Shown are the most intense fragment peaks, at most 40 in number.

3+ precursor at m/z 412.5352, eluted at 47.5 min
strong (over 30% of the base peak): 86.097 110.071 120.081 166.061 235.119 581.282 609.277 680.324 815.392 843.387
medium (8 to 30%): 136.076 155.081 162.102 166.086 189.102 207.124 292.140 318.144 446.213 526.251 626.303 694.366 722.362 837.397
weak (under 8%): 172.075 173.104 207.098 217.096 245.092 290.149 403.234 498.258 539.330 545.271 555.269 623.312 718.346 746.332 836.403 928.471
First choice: PHPGHPGYINF
Certainty: 0.98
Modifications: none
Formula: C59H78N16O14
Theoretical neutral mass: 1234.5883 Da
Backbone bonds with an ion: 5 of 10
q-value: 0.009
Measured neutral mass: 1234.584 Da
Peak annotations:
- immonium L/I, 86.097
- immonium H, 110.071
- immonium F, 120.081
- immonium Y, 136.076
- internal PG, 155.081
- y1, 166.086
- a2, 207.124
- b2, 235.119
- internal HPG, 292.140
- internal PGY, 318.144
- internal PGHPG, 446.213
- a5, 498.258
- b5, 526.251
- internal PGYIN, 545.271
- internal PGHPGY, 609.277
- b7, 680.324
- a8, 815.392
- b8, 843.387

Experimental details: The sample analysed here came from Homo sapiens. Sample details: material: tooth enamel (archaeological remains). These peptides were analyzed without prior protease digestion. Spectra from Q Exactive.